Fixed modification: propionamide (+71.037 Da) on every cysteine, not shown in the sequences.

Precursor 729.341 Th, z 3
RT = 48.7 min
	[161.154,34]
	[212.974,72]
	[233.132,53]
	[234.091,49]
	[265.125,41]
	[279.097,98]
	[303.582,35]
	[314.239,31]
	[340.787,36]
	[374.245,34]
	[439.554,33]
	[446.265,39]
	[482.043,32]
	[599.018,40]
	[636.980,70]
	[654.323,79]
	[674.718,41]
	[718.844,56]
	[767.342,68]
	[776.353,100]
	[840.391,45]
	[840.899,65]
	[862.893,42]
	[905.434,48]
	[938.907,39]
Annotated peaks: 654.323 y5+ | 718.844 y12++ | 776.353 y13++ +D | 840.391 y14++ +K | 279.097 b2+ +YD | 767.342 y13-H2O++ | 840.899 y14++ iso1
Interpretation: YDVEKDEPIRDGN[Deamidated]GYCIK (confidence 80%)
Measured neutral mass: 2185.001 Da

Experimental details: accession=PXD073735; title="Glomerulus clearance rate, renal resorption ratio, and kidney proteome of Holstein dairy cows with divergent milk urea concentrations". Derived from Bos taurus. The sample: strain: German Holstein; material: kidney cortex and medulla; medium: total mixed ration, 15% crude protein. Protein digestion was performed with trypsin. The measurements were made on Q Exactive HF.